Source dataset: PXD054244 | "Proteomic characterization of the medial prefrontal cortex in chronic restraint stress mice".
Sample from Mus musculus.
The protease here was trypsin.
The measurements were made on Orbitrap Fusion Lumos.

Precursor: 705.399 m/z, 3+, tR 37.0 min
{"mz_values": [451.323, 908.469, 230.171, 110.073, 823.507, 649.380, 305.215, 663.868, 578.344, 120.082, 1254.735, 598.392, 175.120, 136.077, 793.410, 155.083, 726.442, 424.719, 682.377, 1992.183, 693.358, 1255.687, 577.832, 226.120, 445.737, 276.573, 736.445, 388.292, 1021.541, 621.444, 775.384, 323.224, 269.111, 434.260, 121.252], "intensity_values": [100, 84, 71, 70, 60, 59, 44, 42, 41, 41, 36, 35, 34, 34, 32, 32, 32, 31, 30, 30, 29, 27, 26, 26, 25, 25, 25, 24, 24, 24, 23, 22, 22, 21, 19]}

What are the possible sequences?
1. [TMTpro]-TTAASGDLAQAPGAFK[TMTpro] | very strong

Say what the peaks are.
120.082 is immonium F; 226.120 is internal-APG; 305.215 is whole tag; 451.323 is y1; 578.344 is b3; 598.392 is y2; 649.380 is b4; 726.442 is y4; 823.507 is y5; 908.469 is b7; 1021.541 is b8